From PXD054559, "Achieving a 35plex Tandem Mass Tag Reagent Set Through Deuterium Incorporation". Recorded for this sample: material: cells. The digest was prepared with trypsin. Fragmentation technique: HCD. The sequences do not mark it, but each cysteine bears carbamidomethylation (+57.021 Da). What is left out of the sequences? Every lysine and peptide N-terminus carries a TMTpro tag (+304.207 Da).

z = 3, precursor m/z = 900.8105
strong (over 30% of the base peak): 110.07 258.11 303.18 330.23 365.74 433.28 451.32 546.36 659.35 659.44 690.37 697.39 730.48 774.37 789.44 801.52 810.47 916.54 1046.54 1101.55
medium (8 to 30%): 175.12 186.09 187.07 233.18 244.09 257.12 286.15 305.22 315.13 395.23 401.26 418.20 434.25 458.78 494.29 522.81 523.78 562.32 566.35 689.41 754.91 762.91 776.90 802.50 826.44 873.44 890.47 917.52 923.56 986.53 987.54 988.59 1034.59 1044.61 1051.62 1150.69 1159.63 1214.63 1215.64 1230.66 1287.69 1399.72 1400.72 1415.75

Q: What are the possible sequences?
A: QILAADAGADAGQLDLVDQIDQR
Posterior probability: 99%
Other contenders: n/a

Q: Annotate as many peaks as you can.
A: y1 at 175.12, y2 at 303.18, y3 at 418.20, y5 at 659.35, y6 at 774.37, y7 at 873.44, y8 at 986.53, y9 at 1101.55, y10 at 1214.63, y12 at 1399.72, b1 at 433.28, b2 at 546.36, b3 at 659.44, b4 at 730.48, b5 at 801.52, b6 at 916.54, b8 at 1044.61, b10 at 1230.66, y2-NH3 at 286.15, int(DAG) at 244.09, int(AGQ) at 257.12, int(AAD) at 258.11, int(ADAG) at 315.13, cleaved tag at 305.22, y10 isotope at 1215.64, y12 isotope at 1400.72

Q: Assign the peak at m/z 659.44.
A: That's b3 at m/z 659.44, in other words the first 3 residues (QIL), charge 1+.

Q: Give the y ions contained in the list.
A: y1, y2, y3, y5, y6, y7, y8, y9, y10 and y12.